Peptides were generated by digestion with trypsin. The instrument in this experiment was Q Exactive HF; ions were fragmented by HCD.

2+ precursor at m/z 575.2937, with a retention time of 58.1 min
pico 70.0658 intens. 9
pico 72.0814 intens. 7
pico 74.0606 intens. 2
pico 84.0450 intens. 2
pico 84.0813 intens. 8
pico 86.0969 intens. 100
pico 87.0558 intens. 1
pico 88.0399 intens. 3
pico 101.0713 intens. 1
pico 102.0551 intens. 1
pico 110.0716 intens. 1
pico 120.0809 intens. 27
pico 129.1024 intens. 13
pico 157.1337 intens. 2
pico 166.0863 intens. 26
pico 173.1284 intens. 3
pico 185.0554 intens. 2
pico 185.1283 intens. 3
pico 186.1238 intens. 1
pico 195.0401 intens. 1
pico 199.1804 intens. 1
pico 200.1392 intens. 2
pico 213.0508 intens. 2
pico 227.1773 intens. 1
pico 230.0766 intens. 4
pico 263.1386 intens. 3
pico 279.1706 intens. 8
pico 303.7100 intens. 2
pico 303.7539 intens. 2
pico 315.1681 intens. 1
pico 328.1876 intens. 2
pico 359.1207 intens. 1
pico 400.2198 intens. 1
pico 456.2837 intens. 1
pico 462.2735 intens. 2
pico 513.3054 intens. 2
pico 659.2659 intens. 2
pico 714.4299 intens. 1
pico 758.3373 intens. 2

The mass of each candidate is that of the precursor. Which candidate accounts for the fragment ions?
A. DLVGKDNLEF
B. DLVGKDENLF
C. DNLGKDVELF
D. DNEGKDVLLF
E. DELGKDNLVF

D

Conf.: confident, 99%
Labelled peaks:
mz,ion
72.0814,imm. V
84.0450,imm. E-H2O
84.0813,imm. K-NH3
86.0969,imm. L/I
87.0558,imm. N
88.0399,a1
102.0551,imm. E
120.0809,imm. F
166.0863,y1
186.1238,int GK
199.1804,int LL-CO
213.0508,b2-NH3
227.1773,int LL
230.0766,b2
279.1706,y2
315.1681,int EGK
328.1876,int DVL
359.1207,b3
400.2198,int GKDV
456.2837,int KDVL
659.2659,b6
758.3373,b7